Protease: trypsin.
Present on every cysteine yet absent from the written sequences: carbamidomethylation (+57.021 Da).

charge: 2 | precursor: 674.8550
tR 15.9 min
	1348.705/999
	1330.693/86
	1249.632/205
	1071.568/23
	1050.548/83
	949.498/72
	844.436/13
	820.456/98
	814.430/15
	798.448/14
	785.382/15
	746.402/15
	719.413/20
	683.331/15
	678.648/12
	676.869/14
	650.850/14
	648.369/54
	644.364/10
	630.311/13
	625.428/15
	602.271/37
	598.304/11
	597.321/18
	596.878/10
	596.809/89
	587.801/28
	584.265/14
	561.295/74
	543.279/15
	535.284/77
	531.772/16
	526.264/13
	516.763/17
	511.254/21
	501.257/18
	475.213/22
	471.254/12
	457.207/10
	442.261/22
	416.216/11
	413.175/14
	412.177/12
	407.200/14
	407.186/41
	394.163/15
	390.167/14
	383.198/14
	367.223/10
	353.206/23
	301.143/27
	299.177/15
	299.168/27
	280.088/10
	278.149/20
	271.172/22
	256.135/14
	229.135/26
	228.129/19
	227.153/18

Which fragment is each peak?
278.149 y2, 407.200 y3, 535.284 y4, 648.369 y5, 719.413 y6, 820.456 y7, 949.498 y8, 1050.548 y9, 561.295 y10++, 596.809 y11++, 1249.632 y12, 299.168 b4, 630.311 b7, 814.430 b9, 1071.568 b11, 390.167 y3-NH3, 587.801 y11-H2O++, 511.254 b6-H2O, 683.331 b8-H2O, 1348.705 precursor, 442.261 int ALKE

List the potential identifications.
{"VGAATETALKEMK": 0.99}

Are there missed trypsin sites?
Yes; the enzyme missed 1, after K10.